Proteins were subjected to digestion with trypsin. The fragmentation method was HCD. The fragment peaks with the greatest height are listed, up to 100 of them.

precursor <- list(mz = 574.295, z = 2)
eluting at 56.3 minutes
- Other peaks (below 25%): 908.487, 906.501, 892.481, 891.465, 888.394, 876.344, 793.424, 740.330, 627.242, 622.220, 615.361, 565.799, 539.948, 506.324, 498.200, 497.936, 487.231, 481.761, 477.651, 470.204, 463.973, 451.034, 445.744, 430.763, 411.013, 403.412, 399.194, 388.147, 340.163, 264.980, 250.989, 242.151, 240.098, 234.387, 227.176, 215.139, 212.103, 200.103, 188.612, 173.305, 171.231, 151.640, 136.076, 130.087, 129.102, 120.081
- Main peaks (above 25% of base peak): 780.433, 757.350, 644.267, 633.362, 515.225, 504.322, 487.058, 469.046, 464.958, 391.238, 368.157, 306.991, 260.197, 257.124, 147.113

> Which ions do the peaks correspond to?
120.081 = imm(F); 129.102 = y1-H2O+; 130.087 = y1-NH3+; 147.113 = y1+; 200.103 = int(AQ); 212.103 = a3+; 240.098 = b3+; 257.124 = int(GAQ); 260.197 = y2+; 340.163 = a4+; 368.157 = b4+; 391.238 = y3+; 445.744 = y7-H2O++; 481.761 = y8-NH3++; 487.231 = a5+; 498.200 = b5-NH3+; 504.322 = y4+; 515.225 = b5+; 615.361 = y5-H2O+; 627.242 = b6-NH3+; 633.362 = y5+; 644.267 = b6+; 740.330 = b7-NH3+; 757.350 = b7+; 780.433 = y6+; 888.394 = b8+; 891.465 = y7-NH3+; 908.487 = y7+

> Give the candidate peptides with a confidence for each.
(pyro)-QGAQFEIMLK
Chance of being right: 99%

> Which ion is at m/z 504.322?
The ion at m/z 504.322 is y4+, corresponding to the last 4 residues (IMLK), charge 1+.

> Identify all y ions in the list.
y1, y2, y3, y4, y5, y6 and y7.